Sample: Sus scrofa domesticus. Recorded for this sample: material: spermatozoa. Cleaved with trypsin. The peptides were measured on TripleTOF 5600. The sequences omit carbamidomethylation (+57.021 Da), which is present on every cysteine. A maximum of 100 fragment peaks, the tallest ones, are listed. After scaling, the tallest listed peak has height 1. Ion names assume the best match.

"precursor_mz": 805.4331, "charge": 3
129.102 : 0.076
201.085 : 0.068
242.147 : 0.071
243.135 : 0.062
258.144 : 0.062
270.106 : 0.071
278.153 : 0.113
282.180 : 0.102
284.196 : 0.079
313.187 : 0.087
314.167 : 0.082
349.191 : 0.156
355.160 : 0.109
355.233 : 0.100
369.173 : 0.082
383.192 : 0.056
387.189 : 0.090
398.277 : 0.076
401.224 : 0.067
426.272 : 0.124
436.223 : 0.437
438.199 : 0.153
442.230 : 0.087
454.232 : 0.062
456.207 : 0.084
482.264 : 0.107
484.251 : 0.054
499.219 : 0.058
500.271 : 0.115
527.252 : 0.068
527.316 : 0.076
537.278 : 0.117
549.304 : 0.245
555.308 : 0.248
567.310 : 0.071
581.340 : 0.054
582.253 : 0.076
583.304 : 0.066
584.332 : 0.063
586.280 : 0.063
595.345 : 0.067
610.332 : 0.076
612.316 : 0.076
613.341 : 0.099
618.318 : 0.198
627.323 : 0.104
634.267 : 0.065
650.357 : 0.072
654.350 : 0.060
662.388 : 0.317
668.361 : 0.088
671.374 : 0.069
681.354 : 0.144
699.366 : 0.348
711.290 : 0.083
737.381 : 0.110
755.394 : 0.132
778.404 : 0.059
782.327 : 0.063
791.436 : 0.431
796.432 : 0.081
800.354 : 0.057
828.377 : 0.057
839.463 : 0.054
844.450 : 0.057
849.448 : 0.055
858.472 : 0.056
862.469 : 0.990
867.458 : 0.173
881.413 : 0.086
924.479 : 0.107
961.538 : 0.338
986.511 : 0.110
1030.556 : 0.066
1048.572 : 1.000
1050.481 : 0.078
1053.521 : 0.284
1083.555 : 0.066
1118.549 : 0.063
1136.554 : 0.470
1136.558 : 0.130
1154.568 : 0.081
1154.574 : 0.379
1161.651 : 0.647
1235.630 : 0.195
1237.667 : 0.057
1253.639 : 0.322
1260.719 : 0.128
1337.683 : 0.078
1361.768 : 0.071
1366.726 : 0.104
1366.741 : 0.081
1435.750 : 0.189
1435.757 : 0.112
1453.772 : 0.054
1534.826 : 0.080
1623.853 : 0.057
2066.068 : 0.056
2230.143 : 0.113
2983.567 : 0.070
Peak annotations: 129.102 y1-H2O, 243.135 int(EL), 258.144 int(SVA), 278.153 y2, 284.196 b3, 313.187 int(GLAA), 349.191 y3, 355.160 int(PAGE), 355.233 b4, 387.189 int(GETV), 398.277 a5, 426.272 b5, 436.223 y4, 456.207 int(PAGET), 527.316 a6, 549.304 y5, 555.308 b6, 581.340 y11 2+, 662.388 y6, 671.374 a8, 681.354 b8-H2O, 699.366 b8, 778.404 b9-H2O, 791.436 y7, 839.463 a10, 844.450 y8-H2O, 849.448 b10-H2O, 858.472 y17 2+, 862.469 y8, 867.458 b10, 924.479 b11, 961.538 y9, 986.511 y20-NH3 2+, 1030.556 y10-H2O, 1048.572 y10, 1053.521 b12, 1136.558 b13-H2O, 1154.568 b13, 1161.651 y11, 1235.630 b14-H2O, 1253.639 b14, 1260.719 y12, 1361.768 y13, 1366.726 b15, 1435.750 b16-H2O, 1453.772 b16, 1534.826 b17-H2O, 1623.853 b18
Ranking:
1. LGLAAEGSPAGETVISVAELISAMK | 99%
Modifications: none | Chemical formula: C105H180N26O36S | Calculated monoisotopic mass: 2413.2774 Da | Precursor mass error: +0.0 ppm | Matched intensity: 64% | Backbone bonds with an ion: 19 of 24 | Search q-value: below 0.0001